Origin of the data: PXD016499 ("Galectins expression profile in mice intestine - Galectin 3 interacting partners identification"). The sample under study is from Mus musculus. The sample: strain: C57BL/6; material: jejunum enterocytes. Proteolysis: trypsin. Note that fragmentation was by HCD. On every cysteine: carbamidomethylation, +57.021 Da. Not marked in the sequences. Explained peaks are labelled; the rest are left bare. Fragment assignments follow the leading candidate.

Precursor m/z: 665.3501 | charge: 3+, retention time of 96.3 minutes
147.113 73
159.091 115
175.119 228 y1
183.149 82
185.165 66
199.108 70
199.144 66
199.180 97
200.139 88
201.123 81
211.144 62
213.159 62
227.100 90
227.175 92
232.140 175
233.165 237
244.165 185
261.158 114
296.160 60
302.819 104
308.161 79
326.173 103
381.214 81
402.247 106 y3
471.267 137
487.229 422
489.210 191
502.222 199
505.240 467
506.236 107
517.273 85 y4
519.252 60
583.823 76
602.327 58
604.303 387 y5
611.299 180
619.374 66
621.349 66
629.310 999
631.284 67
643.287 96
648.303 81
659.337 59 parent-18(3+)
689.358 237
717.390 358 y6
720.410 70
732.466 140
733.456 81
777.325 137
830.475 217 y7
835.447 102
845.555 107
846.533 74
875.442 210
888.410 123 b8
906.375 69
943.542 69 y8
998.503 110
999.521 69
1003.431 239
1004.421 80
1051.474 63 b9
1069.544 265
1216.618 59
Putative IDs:
- VCLDLSAEYLILSDVQR - secure
Modifications: only the fixed ones
Elemental formula: C87H144N22O29S
Calculated mass: 1993.0190 Da
Matched intensity: 18%
Bonds covered: 8 of 16
Observed mass: 1993.028 Da
Stretches of unproven order: V1-E8, V15-Q16
Probable co-eluting peptide: LFAYDVFWLR (2+, m/z 665.35): 261.16 -> b2, 621.35 -> y4, 835.45 -> y6, 998.50 -> y7, 1069.54 -> y8, 1216.62 -> y9